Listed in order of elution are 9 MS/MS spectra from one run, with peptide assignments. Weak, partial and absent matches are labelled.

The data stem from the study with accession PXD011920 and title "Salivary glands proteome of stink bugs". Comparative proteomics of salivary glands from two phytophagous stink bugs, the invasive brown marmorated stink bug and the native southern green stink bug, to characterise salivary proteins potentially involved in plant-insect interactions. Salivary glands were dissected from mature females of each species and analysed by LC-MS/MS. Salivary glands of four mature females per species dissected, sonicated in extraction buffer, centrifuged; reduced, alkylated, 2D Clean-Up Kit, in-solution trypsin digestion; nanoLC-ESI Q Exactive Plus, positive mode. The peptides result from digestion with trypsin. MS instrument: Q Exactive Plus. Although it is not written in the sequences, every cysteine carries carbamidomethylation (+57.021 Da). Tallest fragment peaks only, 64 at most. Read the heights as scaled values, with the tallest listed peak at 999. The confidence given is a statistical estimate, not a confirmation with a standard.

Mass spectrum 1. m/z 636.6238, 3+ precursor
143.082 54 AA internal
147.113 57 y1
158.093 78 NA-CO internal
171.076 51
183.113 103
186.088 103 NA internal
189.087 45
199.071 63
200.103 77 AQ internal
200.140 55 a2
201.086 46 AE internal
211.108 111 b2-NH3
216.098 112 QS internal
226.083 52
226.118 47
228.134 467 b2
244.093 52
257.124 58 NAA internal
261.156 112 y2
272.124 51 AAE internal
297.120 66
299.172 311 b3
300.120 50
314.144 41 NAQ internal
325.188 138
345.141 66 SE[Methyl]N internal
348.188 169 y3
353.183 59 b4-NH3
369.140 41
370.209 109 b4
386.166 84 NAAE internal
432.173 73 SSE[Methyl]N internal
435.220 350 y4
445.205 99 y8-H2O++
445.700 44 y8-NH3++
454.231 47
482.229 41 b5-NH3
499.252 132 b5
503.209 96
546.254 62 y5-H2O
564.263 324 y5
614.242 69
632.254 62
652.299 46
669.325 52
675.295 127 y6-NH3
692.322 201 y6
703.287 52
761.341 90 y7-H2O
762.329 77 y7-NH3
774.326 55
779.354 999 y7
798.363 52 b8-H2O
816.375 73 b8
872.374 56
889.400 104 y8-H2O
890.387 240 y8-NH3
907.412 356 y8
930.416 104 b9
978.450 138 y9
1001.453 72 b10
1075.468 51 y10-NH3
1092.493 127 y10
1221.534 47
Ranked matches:
1) LNAAESSE[Methyl]NAQSQESSNK, 45%
2) LNAAE[Methyl]SSENAQSQESSNK, 20%
The peaks do not settle the modification site.

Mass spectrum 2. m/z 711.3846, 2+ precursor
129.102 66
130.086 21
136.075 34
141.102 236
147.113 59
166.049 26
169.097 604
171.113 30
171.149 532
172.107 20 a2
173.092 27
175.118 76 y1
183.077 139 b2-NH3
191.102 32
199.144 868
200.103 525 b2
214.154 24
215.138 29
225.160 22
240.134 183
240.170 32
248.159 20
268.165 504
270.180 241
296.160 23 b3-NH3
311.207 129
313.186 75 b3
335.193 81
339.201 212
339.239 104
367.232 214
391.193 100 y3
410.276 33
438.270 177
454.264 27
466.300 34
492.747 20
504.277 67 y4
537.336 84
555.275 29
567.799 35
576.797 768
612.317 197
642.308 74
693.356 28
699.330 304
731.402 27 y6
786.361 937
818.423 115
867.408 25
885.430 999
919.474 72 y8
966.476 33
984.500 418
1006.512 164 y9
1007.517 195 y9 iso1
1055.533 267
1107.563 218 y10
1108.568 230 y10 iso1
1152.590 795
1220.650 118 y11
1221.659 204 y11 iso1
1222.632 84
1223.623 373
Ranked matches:
1) AQLTSTSQVLSER picked at isotope +2, 90%
Modified residues: none
Elemental formula: C58H102N18O23
Residues the ladder does not order: A1-Q2, T6-S7, Q8-V9, S11-E12

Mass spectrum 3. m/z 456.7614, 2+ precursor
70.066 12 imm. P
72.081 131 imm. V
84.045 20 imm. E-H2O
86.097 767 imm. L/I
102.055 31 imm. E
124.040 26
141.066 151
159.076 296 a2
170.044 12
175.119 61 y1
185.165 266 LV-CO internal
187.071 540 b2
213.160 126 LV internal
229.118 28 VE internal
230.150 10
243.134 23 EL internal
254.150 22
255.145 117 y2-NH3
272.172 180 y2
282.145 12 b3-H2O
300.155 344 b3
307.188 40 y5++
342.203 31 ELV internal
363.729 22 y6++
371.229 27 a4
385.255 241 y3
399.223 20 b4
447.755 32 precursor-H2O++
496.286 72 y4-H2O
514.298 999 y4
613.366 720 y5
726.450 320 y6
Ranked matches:
1) GELVEIPR, 99%
Modified residues: none
Elemental formula: C40H69N11O13
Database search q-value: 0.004
Residues the ladder does not order: G1-E2

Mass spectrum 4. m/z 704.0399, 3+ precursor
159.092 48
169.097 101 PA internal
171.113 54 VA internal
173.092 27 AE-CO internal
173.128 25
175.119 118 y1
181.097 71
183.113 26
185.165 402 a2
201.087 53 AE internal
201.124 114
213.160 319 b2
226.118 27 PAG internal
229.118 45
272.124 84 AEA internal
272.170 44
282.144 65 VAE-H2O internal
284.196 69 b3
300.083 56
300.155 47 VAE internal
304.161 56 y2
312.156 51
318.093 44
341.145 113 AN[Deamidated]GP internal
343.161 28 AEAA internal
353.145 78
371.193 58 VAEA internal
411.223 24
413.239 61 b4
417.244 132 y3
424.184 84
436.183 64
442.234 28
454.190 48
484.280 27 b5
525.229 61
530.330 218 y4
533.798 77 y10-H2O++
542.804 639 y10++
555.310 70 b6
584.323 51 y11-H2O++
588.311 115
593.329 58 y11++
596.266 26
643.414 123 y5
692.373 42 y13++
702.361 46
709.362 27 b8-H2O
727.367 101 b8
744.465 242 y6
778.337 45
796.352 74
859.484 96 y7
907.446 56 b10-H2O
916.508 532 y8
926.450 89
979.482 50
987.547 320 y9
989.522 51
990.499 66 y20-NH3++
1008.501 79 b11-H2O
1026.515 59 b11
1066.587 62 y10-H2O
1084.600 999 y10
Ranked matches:
1) IVAEAAN[Deamidated]GPTTPAGDTILLER, 90%
Modified residues: deamidation on N7
Elemental formula: C91H152N24O33
Residues the ladder does not order: I1-V2, N7-G8, P9-T10

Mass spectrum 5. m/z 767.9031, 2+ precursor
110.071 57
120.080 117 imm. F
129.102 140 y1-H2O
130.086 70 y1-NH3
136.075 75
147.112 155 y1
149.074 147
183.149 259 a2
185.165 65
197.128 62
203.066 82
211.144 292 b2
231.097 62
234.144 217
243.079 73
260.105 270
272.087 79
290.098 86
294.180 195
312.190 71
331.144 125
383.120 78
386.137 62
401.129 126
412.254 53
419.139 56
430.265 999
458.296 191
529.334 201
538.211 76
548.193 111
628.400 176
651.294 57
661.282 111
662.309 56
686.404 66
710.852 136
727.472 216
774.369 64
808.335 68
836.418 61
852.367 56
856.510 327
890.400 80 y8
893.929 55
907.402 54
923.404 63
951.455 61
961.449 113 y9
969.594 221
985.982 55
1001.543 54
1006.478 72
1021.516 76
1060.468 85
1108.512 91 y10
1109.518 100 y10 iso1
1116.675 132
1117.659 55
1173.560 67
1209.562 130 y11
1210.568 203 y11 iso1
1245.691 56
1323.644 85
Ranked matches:
1) LPITFAEDLDEAAK picked at isotope +2, 85%
2) SDSEIQTDVKATIK, 5%
Another sequence also explains some of the peaks.
Modified residues: none
Elemental formula: C69H109N15O24
Residues the ladder does not order: L1-P2, E7-A13

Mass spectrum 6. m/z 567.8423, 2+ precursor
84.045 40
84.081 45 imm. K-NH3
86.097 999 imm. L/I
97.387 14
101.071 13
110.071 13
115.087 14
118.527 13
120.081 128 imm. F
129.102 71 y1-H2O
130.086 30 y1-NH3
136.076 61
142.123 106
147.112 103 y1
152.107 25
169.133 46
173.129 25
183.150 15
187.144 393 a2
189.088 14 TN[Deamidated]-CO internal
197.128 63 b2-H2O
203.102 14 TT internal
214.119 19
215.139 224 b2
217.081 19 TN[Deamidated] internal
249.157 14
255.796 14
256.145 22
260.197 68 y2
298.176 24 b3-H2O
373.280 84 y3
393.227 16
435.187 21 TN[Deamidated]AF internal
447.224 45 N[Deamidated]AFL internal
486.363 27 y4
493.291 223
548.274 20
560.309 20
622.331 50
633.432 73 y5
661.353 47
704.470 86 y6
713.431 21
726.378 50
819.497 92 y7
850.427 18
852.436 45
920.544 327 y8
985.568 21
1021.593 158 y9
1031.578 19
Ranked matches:
1) ITTN[Deamidated]AFLILK, 99%
Modified residues: deamidation on N4
Elemental formula: C54H91N11O15
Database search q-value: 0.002
Residues the ladder does not order: none

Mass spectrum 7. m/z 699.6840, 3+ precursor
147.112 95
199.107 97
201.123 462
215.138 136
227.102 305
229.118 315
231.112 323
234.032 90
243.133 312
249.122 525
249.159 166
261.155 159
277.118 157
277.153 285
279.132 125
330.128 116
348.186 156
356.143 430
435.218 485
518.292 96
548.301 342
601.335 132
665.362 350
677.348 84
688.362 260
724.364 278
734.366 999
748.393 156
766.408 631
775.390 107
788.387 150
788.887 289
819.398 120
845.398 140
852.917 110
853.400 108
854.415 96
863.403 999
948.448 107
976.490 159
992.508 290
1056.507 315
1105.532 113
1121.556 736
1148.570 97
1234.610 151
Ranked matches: not identified

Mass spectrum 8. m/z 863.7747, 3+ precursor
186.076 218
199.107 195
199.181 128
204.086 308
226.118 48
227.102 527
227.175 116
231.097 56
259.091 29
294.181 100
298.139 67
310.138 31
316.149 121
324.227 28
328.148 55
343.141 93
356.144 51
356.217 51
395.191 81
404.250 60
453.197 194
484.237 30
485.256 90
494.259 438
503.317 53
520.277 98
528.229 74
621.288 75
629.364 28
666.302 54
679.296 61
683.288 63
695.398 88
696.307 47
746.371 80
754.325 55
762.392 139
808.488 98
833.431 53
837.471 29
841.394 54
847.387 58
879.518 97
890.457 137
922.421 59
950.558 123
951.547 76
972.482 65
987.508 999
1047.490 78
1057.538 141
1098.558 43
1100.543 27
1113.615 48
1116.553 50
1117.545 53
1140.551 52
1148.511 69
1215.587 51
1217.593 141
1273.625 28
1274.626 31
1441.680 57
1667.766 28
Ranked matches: unknown

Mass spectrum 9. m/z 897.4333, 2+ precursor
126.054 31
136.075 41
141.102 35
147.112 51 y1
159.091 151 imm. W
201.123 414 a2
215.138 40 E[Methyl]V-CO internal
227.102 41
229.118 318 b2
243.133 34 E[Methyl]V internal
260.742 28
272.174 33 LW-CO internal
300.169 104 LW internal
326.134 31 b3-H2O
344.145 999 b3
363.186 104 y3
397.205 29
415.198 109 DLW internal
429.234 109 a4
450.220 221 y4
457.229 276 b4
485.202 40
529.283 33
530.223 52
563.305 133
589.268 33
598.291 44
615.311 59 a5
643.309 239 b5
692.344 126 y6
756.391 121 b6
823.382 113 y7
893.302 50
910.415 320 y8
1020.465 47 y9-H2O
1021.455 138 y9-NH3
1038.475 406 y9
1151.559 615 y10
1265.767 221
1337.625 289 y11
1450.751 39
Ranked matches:
1) DLDLWLQSME[Methyl]VSSEK, 50%